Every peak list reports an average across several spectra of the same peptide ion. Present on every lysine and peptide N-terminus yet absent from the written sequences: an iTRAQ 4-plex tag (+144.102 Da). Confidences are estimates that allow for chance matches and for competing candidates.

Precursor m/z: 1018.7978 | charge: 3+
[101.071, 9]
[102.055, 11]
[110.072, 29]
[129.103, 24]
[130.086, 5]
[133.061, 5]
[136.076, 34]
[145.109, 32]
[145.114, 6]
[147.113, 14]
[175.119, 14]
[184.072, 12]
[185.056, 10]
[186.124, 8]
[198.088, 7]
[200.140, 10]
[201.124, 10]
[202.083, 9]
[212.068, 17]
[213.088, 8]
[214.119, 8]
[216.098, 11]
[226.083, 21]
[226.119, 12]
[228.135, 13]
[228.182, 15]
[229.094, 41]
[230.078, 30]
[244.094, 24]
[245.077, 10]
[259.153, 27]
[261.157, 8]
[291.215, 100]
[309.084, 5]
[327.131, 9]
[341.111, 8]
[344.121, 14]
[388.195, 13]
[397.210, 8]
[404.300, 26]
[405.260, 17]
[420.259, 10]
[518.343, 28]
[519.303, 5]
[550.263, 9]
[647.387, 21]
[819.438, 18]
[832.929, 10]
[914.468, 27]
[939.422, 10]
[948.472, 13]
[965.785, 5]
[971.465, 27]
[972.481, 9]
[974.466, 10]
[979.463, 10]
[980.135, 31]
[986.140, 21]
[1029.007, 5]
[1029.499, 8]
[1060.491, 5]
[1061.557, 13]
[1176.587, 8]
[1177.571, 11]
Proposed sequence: NENTS(+79.97)EVNDYSKEDIEGDENLK
Match confidence: moderate, 75%
Other contenders: NENT(+79.97)SEVNDYSKEDIEGDENLK, very weak, 25%
Labelled peaks (first sequence):
[101.071, 9] "none"
[102.055, 11] "Imm-E"
[110.072, 29] "none"
[129.103, 24] "none"
[130.086, 5] "none"
[133.061, 5] "none"
[136.076, 34] "Imm-Y"
[145.109, 32] "whole tag"
[145.114, 6] "none"
[147.113, 14] "none"
[175.119, 14] "none"
[184.072, 12] "none"
[185.056, 10] "none"
[186.124, 8] "none"
[198.088, 7] "none"
[200.140, 10] "none"
[201.124, 10] "none"
[202.083, 9] "none"
[212.068, 17] "none"
[213.088, 8] "none"
[214.119, 8] "none"
[216.098, 11] "none"
[226.083, 21] "none"
[226.119, 12] "none"
[228.135, 13] "none"
[228.182, 15] "none"
[229.094, 41] "none"
[230.078, 30] "none"
[244.094, 24] "none"
[245.077, 10] "none"
[259.153, 27] "b1"
[261.157, 8] "none"
[291.215, 100] "y1"
[309.084, 5] "none"
[327.131, 9] "none"
[341.111, 8] "none"
[344.121, 14] "none"
[388.195, 13] "b2"
[397.210, 8] "none"
[404.300, 26] "y2"
[405.260, 17] "none"
[420.259, 10] "none"
[518.343, 28] "y3"
[519.303, 5] "none"
[550.263, 9] "none"
[647.387, 21] "y4"
[819.438, 18] "y6"
[832.929, 10] "y12^2"
[914.468, 27] "y13^2"
[939.422, 10] "none"
[948.472, 13] "y7"
[965.785, 5] "none"
[971.465, 27] "none"
[972.481, 9] "none"
[974.466, 10] "none"
[979.463, 10] "none"
[980.135, 31] "none"
[986.140, 21] "precursor-H3PO4^3"
[1029.007, 5] "y15^2"
[1029.499, 8] "y15^2 M+1"
[1060.491, 5] "none"
[1061.557, 13] "y8"
[1176.587, 8] "y9"
[1177.571, 11] "y18-H3PO4^2"

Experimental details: The sample originates from Plasmodium falciparum. Fragmentation was carried out by HCD.